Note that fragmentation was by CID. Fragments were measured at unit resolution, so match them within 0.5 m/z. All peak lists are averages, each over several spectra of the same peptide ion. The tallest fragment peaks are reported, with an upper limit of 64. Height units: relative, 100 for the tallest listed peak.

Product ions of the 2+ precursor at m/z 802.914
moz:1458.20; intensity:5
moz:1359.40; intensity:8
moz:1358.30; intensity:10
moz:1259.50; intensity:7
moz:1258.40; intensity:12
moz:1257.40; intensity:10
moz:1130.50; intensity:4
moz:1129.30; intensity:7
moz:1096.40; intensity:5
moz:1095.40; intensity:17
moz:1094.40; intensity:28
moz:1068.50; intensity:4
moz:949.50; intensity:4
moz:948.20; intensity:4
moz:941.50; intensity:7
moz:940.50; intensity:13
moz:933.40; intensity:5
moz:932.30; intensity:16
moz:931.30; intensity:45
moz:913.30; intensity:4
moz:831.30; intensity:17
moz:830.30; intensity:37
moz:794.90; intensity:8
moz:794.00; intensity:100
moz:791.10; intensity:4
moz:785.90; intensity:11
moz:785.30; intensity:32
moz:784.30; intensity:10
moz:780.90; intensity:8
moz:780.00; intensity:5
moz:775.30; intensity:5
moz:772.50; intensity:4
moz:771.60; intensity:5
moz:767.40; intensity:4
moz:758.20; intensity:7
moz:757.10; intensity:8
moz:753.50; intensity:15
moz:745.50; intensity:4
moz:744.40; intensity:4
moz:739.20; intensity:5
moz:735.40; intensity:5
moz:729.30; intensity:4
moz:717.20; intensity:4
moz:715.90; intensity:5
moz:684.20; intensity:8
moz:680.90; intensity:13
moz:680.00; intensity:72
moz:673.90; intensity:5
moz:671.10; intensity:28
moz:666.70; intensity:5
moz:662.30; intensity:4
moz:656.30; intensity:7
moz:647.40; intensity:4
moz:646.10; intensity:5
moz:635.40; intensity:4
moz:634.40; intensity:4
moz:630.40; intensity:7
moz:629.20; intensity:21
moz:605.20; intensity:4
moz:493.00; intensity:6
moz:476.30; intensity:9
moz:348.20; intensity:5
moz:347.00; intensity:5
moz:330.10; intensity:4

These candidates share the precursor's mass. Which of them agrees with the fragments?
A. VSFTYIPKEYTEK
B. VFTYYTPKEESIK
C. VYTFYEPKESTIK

B, VFTYYTPKEESIK.

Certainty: high
Fragment annotation:
347.00 y3
605.20 y5
830.30 y7
931.30 y8
1094.40 y9
1257.40 y10
629.20 y10 2+
680.00 y11 2+
753.50 y12 2+
775.30 b6
1129.30 b9
1258.40 b10
913.30 y8-H2O
493.00 b4-H2O
757.10 b6-H2O
646.10 a5
794.00 prec-H2O 2+
831.30 y7 isotope
932.30 y8 isotope
1095.40 y9 isotope
1130.50 b9 isotope
1259.50 b10 isotope